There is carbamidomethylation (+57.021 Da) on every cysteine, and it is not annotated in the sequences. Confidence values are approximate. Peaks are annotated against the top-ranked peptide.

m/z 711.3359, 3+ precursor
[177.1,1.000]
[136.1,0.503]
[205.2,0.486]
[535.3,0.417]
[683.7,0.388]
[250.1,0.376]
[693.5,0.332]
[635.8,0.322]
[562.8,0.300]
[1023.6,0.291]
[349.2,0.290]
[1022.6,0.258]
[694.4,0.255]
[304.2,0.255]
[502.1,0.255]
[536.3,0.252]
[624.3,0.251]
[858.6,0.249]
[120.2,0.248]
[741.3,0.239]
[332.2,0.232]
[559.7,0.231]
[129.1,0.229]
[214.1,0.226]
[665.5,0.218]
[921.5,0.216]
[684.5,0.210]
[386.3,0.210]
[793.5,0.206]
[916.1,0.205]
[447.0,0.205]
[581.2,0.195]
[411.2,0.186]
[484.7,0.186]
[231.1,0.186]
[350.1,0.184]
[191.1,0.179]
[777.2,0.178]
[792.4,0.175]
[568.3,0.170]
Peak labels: 349.2 = y3+, 535.3 = y4+, 792.4 = y6+, 921.5 = y7+, 1022.6 = y8+, 568.3 = y9++, 683.7 = y11++, 741.3 = y12++, 205.2 = b2+, 304.2 = b3+, 581.2 = b5+, 332.2 = y3-NH3+, 177.1 = a2+, 120.2 = imm F, 136.1 = imm Y
Top hit: GFVNYADTELTEKEWSSR
Confidence in the match: near certain
PTMs: none
Elemental formula: C94H138N24O33
Calculated monoisotopic mass: 2130.9858 Da
Matched intensity: 46%
Backbone bonds with an ion: 11 of 17
Protein: FAD-binding PCMH-type domain-containing protein (FOXG_03535, A0A0J9ULH8)
Position in protein: 450-467
Measured neutral mass: 2130.986 Da
Residues the ladder does not order: G1-F2, N4-Y5, T8-E9, K13-E14, S16-R18

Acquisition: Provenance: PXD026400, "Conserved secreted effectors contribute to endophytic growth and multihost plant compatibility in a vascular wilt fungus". Material from Fusarium oxysporum f. sp. lycopersici 4287 was analysed. The study looks for fungal effectors (Early Root Compatibility effectors) that Fusarium oxysporum secretes during early growth on host and non-host plant roots. Secreted proteins were profiled by LC-MS/MS from apoplastic fluid of infected tomato roots or from fungal culture filtrate. Only one run, likely a culture filtrate sample, is included here. The sample: strain: 4287; extract: secreted proteins, 3 kDa cutoff concentrate, in-gel trypsin digest. The proteins had been digested by trypsin. These spectra were measured on LTQ Orbitrap Elite. Expect fragment mass errors of up to 0.5 m/z.